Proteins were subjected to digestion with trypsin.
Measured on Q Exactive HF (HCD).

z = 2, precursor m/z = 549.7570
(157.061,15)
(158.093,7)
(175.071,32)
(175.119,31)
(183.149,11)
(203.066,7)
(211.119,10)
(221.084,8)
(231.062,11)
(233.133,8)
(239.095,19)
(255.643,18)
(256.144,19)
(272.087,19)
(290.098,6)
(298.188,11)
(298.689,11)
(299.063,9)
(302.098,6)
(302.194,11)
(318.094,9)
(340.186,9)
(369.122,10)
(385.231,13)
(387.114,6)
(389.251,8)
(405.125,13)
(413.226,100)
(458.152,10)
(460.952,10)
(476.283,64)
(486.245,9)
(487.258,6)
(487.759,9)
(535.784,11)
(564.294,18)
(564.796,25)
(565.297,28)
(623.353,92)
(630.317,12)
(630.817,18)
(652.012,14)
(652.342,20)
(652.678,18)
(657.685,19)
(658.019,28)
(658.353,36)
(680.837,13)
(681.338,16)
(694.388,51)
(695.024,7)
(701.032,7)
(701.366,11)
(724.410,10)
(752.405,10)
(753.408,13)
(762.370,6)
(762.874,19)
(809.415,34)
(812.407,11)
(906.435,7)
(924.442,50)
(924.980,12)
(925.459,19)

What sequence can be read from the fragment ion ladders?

Precursor: m/z 549.7570; charge: 2+; neutral mass: 1097.499 Da.

Starting from water plus a proton (19.018), the y series reads from the C-terminus:
y1 175.119: +156.101 = R
y 389.251: +214.132 = possibly L/I + T (order not shown)
y 476.283: +87.032 = S
y 623.353: +147.070 = F
y 694.388: +71.035 = A
y 809.415: +115.027 = D
y 924.442: +115.027 = D
Step from the final y ion to the whole peptide (MH+): 174.06 = tentatively S + S

b series, reading in from the N-terminus, initial value a proton (1.007):
b2 175.071: +174.064 = tentatively S + S
b3 290.098: +115.027 = D
b4 405.125: +115.027 = D

These steps get as far as {174.064}DDAFS{214.132}R, leaving the gaps open.

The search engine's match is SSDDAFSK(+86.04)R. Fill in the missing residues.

SS accounts for the 174.064 gap (calc. 174.064).
K(+86.04) accounts for the 214.132 gap (calc. 214.132).
Total: 1097.499 Da calculated, 1097.499 Da from the precursor.

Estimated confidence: 90%
Identified fragments:
175.119	y1 +R
389.251	y2 +K(+86.04)
476.283	y3 +S
623.353	y4 +F
694.388	y5 +A
809.415	y6 +D
924.442	y7 +D
175.071	b2 +SS
290.098	b3 +D
405.125	b4 +D
158.093	y1-NH3
906.435	y7-H2O
157.061	b2-H2O
272.087	b3-H2O
387.114	b4-H2O
458.152	b5-H2O
302.098	DDA internal
318.094	SDD internal